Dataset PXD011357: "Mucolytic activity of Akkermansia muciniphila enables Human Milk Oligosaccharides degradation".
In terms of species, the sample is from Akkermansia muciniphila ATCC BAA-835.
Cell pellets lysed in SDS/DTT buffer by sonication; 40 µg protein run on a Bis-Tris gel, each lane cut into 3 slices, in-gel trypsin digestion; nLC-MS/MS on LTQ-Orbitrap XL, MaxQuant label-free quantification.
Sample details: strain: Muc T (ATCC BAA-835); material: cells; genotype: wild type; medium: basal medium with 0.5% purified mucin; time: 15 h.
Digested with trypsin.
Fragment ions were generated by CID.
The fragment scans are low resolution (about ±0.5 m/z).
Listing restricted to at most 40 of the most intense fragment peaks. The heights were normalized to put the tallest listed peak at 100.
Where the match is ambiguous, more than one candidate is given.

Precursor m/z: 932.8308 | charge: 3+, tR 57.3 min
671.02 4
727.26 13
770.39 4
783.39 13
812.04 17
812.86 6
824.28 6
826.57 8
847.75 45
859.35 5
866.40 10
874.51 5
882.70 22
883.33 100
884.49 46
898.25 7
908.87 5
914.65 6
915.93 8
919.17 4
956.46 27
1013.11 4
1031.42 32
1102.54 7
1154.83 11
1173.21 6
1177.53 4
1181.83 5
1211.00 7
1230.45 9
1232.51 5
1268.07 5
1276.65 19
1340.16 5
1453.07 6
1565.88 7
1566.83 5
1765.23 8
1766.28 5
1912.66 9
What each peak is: y(11) (1031.42) | y(12) (1102.54) | y(14) (1230.45) | b(9) (898.25) | b(14)^2 (727.26) | b(16)^2 (812.04) | b(17)^2 (847.75) | b(18)^2 (883.33) | b(19) (1912.66) | y(10)-H2O (866.40) | y(28)-H2O^2 (1340.16) | b(18)-H2O^2 (874.51) | b(26)-H2O^2 (1232.51) | b(27)-H2O^2 (1268.07)
Top candidate: VTAQVNDGLDVLDILGAAFPAGTVSGAPK (confidence 0.90)
Modifications: none
Formula: C124H202N32O41
Theoretical neutral mass: 2795.4705 Da
Precursor error: +0.0 ppm
Explained intensity: 51%
Backbone bonds with an ion: 7 of 28
From protein: Anthranilate synthase (Amuc_1531, B2ULG5)
Residues: 344-372
Species: Akkermansia muciniphila
Order not fixed by the main ion series: V1-L9, D10-I14, P20-K29